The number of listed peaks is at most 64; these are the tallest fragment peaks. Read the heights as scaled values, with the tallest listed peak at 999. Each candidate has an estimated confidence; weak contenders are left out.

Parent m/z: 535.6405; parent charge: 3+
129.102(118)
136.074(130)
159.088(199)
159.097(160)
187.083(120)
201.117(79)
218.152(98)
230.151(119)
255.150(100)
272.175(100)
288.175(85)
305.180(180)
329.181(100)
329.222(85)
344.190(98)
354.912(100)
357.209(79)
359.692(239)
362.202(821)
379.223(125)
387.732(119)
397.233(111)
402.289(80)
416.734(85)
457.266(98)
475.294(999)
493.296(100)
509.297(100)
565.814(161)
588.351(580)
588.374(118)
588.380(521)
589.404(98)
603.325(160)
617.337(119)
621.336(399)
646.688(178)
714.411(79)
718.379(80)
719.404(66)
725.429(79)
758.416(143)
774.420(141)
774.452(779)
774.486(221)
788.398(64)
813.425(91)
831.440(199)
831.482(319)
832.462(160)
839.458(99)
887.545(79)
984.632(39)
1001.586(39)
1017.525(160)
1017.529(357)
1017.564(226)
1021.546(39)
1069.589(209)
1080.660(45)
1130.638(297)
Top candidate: TKVYEPLWLIGSAK - 0.99
Modified residues: none
Chemical formula: C77H121N17O20
Theoretical neutral mass: 1603.8974 Da
Bonds covered: 10 of 13
Order not fixed by the main ion series: T1-K2, Y4-E5, A13-K14
Ions assigned:
129.102(118) <y1-H2O+>
136.074(130) <Y immonium>
159.088(199) <?>
159.097(160) <?>
187.083(120) <?>
201.117(79) <?>
218.152(98) <y2+>
230.151(119) <b2+>
255.150(100) <?>
272.175(100) <?>
288.175(85) <?>
305.180(180) <y3+>
329.181(100) <internal-IGSA>
329.222(85) <b3+>
344.190(98) <y4-H2O+>
354.912(100) <?>
357.209(79) <?>
359.692(239) <b6++>
362.202(821) <y4+>
379.223(125) <y7-NH3++>
387.732(119) <y7++>
397.233(111) <?>
402.289(80) <?>
416.734(85) <?>
457.266(98) <?>
475.294(999) <y5+>
493.296(100) <?>
509.297(100) <?>
565.814(161) <b9++>
588.351(580) <?>
588.374(118) <y6+>
588.380(521) <?>
589.404(98) <?>
603.325(160) <b5-H2O+>
617.337(119) <?>
621.336(399) <b5+>
646.688(178) <?>
714.411(79) <?>
718.379(80) <b6+>
719.404(66) <?>
725.429(79) <?>
758.416(143) <?>
774.420(141) <?>
774.452(779) <y7+>
774.486(221) <?>
788.398(64) <?>
813.425(91) <?>
831.440(199) <?>
831.482(319) <?>
832.462(160) <?>
839.458(99) <?>
887.545(79) <y8+>
984.632(39) <?>
1001.586(39) <?>
1017.525(160) <?>
1017.529(357) <b8+>
1017.564(226) <?>
1021.546(39) <?>
1069.589(209) <?>
1080.660(45) <?>
1130.638(297) <b9+>

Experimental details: The digestion used trypsin.